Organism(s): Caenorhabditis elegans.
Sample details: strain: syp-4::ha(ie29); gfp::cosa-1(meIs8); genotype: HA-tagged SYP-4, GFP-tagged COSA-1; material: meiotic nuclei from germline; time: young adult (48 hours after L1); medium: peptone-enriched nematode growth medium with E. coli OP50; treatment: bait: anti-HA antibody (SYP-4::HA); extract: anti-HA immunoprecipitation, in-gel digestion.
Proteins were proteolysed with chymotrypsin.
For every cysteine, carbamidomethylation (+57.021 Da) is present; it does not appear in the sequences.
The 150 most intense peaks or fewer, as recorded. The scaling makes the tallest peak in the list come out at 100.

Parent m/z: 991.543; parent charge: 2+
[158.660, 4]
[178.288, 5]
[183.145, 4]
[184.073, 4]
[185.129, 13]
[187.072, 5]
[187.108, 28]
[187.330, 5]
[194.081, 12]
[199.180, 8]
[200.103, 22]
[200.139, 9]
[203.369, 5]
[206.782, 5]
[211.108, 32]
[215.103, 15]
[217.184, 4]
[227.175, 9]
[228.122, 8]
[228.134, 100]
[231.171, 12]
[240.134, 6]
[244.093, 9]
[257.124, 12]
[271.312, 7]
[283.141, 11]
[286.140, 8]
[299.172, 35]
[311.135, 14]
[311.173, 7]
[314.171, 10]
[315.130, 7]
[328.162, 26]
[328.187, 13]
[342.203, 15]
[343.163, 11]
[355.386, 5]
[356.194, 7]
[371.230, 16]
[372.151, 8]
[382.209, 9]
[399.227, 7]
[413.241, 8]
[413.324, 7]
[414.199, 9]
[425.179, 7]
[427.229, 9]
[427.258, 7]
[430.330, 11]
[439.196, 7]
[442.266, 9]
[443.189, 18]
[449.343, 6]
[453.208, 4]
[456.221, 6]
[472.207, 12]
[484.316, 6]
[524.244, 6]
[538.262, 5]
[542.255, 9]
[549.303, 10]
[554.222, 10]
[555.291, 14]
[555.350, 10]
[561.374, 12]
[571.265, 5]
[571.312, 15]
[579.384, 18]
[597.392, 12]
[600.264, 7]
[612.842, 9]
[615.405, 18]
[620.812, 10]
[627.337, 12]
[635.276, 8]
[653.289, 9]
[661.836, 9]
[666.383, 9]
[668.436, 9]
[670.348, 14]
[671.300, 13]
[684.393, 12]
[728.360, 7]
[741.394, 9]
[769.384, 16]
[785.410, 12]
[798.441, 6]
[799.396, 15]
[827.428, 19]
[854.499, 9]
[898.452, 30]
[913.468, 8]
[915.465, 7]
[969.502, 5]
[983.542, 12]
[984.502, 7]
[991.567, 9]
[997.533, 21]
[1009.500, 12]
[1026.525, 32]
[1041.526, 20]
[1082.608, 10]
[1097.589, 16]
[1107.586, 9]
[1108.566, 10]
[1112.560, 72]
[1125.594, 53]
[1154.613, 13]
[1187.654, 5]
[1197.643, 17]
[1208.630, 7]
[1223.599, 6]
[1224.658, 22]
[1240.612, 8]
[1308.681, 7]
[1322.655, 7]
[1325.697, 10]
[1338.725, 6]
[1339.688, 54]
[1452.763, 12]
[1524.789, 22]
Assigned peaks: y2 +VL = 231.17; b2 +VQ = 228.13; b3 +A = 299.17; b4 +G = 356.19; b5 +A = 427.23; b6 +Q = 555.29; b8 +DV = 769.38; b10 +EK = 1026.53; b11 +V = 1125.59; b12 +V = 1224.66; b12^2+ = 612.84; b13 +D = 1339.69; b13^2+ = 670.35; b14 +I = 1452.76; y3-H2O = 328.19; y4-H2O = 399.23; b2-NH3 = 211.11; b6-NH3 = 538.26; b7-NH3 = 653.29; b10-NH3 = 1009.50; b11-H2O = 1107.59; b11-NH3 = 1108.57; b13-NH3 = 1322.66; b13-NH3^2+ = 661.84; a2 = 200.14; a8 = 741.39; a11 = 1097.59; internal-AGA = 200.10; internal-QAG = 257.12; internal-ADV = 286.14; internal-VVD = 314.17; internal-AQD = 315.13; internal-QAGA = 328.16; internal-DIL = 342.20; internal-QDV = 343.16; internal-GAQD = 372.15; internal-DILA = 413.24; internal-AQDV = 414.20; internal-VVDI = 427.26; internal-KVVD = 442.27; internal-QDVE = 472.21
Peptide: VQAGAQDVEKVVDILADVL
Conf.: secure
Formula: C87H148N22O30 | Calculated mass: 1981.0732 Da | Share of listed intensity explained: 45% | Organism: Caenorhabditis elegans | Order taken from the database: V1-Q2, D7-V8, E9-K10, L15-D17, V18-L19